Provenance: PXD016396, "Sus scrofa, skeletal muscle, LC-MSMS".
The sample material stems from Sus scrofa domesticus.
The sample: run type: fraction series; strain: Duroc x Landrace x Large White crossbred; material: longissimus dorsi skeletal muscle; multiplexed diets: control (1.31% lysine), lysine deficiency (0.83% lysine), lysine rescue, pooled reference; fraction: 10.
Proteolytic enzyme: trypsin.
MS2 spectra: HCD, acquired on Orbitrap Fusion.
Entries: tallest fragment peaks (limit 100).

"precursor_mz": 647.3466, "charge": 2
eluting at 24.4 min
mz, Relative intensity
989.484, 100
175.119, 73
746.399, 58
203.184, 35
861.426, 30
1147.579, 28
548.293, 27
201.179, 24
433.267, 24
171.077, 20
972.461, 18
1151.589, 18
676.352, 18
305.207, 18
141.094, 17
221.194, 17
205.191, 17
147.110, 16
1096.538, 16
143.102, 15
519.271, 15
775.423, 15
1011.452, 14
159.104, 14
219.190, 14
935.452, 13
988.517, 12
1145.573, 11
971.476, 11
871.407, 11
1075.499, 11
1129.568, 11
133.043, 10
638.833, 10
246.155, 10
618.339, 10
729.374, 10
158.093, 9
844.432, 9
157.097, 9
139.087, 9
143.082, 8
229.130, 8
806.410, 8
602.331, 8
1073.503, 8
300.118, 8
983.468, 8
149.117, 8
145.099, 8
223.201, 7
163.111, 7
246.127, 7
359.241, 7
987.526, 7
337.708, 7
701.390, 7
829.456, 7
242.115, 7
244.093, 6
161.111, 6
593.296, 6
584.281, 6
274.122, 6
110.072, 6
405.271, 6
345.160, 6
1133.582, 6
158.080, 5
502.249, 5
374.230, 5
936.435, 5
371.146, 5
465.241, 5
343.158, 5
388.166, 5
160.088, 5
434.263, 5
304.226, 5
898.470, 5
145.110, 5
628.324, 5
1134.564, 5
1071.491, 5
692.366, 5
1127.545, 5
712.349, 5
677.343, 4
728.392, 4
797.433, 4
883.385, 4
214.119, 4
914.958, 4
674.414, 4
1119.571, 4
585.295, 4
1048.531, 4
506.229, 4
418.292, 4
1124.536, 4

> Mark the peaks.
175.12 y1, 246.16 y2, 359.24 y3, 519.27 y4, 618.34 y5, 746.40 y6, 861.43 y7, 433.27 b1, 548.29 b2, 676.35 b3, 775.42 b4, 935.45 b5, 1048.53 b6, 1119.57 b7, 158.09 y1-NH3, 229.13 y2-NH3, 502.25 y4-NH3, 729.37 y6-NH3, 405.27 a1, 638.83 p-NH3++, 343.16 internal DQV, 345.16 internal C[Carbamidomethyl]IA, 388.17 internal QVC[Carbamidomethyl], 133.04 Imm-C(cam)

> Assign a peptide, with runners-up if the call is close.
[iTRAQ8plex]-QDQVC[Carbamidomethyl]IAR
Confidence: 99%

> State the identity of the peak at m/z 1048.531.
The ion b6 gives the peak at m/z 1048.531; it corresponds to the first 6 residues (QDQVCI), charge 1+.

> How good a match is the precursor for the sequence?
That is an error of -2.1 ppm, since the calculated m/z is 647.3480.